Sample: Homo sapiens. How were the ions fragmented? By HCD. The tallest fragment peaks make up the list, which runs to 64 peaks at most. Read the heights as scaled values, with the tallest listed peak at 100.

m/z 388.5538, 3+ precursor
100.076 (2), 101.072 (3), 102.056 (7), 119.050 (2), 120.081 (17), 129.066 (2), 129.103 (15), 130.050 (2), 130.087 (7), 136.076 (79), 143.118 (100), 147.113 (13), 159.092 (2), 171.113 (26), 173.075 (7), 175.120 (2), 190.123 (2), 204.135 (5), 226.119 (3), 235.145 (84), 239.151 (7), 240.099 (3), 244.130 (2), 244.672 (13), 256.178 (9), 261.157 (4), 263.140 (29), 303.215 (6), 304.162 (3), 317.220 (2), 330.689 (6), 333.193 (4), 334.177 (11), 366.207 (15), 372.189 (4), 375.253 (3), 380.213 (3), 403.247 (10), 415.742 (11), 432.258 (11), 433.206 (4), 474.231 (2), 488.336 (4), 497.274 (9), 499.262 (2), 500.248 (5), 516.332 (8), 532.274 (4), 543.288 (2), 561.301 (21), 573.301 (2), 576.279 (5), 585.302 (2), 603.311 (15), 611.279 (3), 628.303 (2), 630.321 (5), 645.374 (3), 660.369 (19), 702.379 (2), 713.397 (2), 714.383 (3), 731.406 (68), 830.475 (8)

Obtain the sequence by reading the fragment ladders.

The precursor m/z of 388.5538 at charge 3+ translates to a neutral mass of 1162.640 Da.

y ladder, starting at 19.018 for water plus a proton, read from the C-terminus:
y1 147.113: +128.095 = K
y2 303.215: +156.102 = R
y3 432.258: +129.043 = E
y4 561.301: +129.043 = E
y5 660.369: +99.068 = V
y6 731.406: +71.037 = A
y7 830.475: +99.069 = V
Last y ion to MH+: 333.17 = unidentified residues

Reading the b ions from the N-terminus, with a proton (1.007) as the start:
b2 171.113: +170.106 = a gap (could be A + V, or G + L/I, in either order)
b3 334.177: +163.064 = Y

What the steps support is [170.106 Da]YVAVEERK; they leave the rest open.

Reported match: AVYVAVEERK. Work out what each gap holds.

The gap of 170.106 is AV, calculated 170.106.
Whole peptide: calculated 1162.635 Da, measured 1162.640.

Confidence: 99%
Fragment annotation: imm(E) (102.056) | y1-18 (129.103) | y1-17 (130.087) | imm(Y) (136.076) | a2 (143.118) | y1 (147.113) | b2 (171.113) | int. VY-28 (235.145) | int. VY (263.140) | y2 (303.215) | y5^2+ (330.689) | b3 (334.177) | y6^2+ (366.207) | y7^2+ (415.742) | y3 (432.258) | y8^2+ (497.274) | y4-18 (543.288) | y4 (561.301) | y5 (660.369) | y6-18 (713.397) | b7-18 (714.383) | y6 (731.406) | y7 (830.475)